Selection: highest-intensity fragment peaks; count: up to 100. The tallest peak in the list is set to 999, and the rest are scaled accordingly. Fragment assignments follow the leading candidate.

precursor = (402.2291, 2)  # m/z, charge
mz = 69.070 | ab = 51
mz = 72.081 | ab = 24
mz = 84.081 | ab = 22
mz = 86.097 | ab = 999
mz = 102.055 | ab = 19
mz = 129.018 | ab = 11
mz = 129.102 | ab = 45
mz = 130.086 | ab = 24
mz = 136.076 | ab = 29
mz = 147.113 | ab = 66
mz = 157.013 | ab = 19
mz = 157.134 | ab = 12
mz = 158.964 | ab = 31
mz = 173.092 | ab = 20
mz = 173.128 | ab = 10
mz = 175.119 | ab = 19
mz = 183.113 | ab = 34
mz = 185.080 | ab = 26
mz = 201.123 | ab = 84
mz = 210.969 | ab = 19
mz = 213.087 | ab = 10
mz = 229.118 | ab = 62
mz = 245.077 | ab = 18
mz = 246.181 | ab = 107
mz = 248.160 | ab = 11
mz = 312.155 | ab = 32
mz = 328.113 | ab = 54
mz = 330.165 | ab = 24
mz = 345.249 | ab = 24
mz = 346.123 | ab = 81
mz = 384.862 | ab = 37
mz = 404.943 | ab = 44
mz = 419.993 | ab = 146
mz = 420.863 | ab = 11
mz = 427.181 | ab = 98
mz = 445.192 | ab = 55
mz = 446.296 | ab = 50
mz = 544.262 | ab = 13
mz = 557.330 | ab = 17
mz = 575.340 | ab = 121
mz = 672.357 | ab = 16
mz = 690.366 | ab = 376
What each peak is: 72.08: Imm-V; 84.08: Imm-K-NH3; 86.10: Imm-L/I; 102.06: Imm-E; 129.10: y_1-H2O; 130.09: y_1-NH3; 147.11: y_1; 201.12: a_2; 229.12: b_2; 245.08: DE internal; 246.18: y_2; 328.11: DET-H2O internal; 330.17: a_3; 345.25: y_3; 346.12: DET internal; 445.19: DETV internal; 446.30: y_4; 557.33: y_5-H2O; 575.34: y_5; 672.36: y_6-H2O; 690.37: y_6
Best candidate: IDETVVK
ID confidence: 0.99
Could also be: nothing close
Modifications: none; Monoisotopic mass: 802.4436 Da; Matched intensity: 77%; Bond coverage: 6 of 6; Protein: DNA primase DnaG (dnaG, A0A060HGP2); Protein's organism: Nitrososphaera viennensis; Order not fixed by the main ion series: none

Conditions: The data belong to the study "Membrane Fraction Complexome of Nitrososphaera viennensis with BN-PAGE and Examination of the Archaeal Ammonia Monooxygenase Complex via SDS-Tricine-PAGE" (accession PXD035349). Species: Nitrososphaera viennensis EN76. Membrane fractions were isolated by ultracentrifugation, solubilised with DDM and separated by 3-12% BN-PAGE or 15% SDS-Tricine-PAGE. Gel bands were reduced, alkylated and digested with trypsin, chymotrypsin or GluC, then desalted on C18 StageTips. Analysis by nanoLC-MS/MS on a Q Exactive HF-X with HCD. Recorded for this sample: strain: EN76; material: membrane fraction; medium: freshwater medium with ammonium chloride and pyruvate; setting: continuous bioreactor culture; extract: n-dodecyl-beta-D-maltoside solubilised membrane proteins, gel bands. For digestion, trypsin was used. The software merged each recognised isotope cluster into one peak at charge 1.